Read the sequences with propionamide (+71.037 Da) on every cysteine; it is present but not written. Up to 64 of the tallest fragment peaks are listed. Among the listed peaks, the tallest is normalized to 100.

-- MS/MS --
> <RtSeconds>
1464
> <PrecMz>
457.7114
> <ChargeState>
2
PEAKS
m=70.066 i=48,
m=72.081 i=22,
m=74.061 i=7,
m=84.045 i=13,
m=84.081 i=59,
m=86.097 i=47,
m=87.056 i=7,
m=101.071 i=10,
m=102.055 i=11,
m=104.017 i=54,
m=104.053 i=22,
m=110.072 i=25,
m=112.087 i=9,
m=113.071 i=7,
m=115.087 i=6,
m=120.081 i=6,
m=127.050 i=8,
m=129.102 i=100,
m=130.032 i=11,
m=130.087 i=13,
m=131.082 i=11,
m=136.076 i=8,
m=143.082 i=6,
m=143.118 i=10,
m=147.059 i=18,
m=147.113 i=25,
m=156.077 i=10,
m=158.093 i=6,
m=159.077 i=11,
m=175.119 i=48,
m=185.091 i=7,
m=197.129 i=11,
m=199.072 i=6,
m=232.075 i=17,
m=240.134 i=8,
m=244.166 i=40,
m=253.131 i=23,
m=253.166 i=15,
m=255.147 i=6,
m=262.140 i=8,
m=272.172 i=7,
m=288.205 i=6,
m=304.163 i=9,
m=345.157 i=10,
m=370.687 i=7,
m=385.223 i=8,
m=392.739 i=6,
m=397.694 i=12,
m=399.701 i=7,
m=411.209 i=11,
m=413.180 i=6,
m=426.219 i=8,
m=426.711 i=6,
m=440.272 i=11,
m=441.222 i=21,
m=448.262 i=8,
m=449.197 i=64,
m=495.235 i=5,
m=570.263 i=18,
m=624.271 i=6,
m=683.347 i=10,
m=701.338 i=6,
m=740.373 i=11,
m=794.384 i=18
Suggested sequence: CGLEHER (99%)
Modified residues: only the fixed ones | Precursor error: +0.7 ppm | Explained intensity: 33% | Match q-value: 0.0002 | Taxon: Homo sapiens | Precursor neutral mass: 913.408 Da | Stretches of unproven order: none
Matched peaks:
immonium E-H2O	84.045
immonium L/I	86.097
immonium E	102.055
immonium H	110.072
immonium R-NH3	112.087
a1	147.059
y1-NH3	158.093
y1	175.119
b2	232.075
y2	304.163
b3	345.157
y6++	370.687
y3	441.222
precursor-NH3++	449.197
y4	570.263
y5	683.347
y6	740.373

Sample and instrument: The origin of the sample is Homo sapiens. Sample details: material: anti-Flag immunoprecipitate from whole-cell lysate; extract: Flag affinity pull-down, SDS-PAGE gel bands. The digestion used trypsin. The fragmentation method was HCD, and the measurements were made on Q Exactive HF.